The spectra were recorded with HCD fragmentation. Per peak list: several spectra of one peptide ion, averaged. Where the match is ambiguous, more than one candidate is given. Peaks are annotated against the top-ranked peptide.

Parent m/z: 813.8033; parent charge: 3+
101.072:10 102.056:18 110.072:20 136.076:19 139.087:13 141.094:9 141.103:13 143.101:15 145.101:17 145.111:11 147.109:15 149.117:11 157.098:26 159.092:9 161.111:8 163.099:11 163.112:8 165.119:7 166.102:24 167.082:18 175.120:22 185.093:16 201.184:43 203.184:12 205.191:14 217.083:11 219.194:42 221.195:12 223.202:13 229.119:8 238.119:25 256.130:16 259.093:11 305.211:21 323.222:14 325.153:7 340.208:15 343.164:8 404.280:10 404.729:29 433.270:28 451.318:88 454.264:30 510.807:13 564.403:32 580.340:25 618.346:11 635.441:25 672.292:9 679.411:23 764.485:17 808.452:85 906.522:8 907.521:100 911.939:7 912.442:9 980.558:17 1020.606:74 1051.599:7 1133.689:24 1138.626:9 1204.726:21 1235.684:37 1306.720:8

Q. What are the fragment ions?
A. 451.318 -> y1 +K(+304.21), 564.403 -> y2 +L, 635.441 -> y3 +A, 764.485 -> y4 +E, 980.558 -> y6 +SE, 1051.599 -> y7 +A, 1138.626 -> y8 +S, 1235.684 -> y9 +P, 618.346 -> y9++, 1306.720 -> y10 +A, 433.270 -> b1 +(+304.21)-Q, 580.340 -> b2 +F, 679.411 -> b3 +V, 808.452 -> b4 +E, 907.521 -> b5 +V, 1020.606 -> b6 +I, 1133.689 -> b7 +I, 1204.726 -> b8 +A, 157.098 -> internal-PS-CO, 167.082 -> internal-PS-H2O, 185.093 -> internal-PS, 217.083 -> internal-SE, 229.119 -> internal-VE, 238.119 -> internal-APS-H2O, 256.130 -> internal-APS, 259.093 -> internal-EE, 343.164 -> internal-PSAS, 101.072 -> imm Q, 102.056 -> imm E, 305.211 -> cleaved tag

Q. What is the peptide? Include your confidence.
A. {"(+304.21)-QFVEVIIAPSASEEALK(+304.21)": "99%"}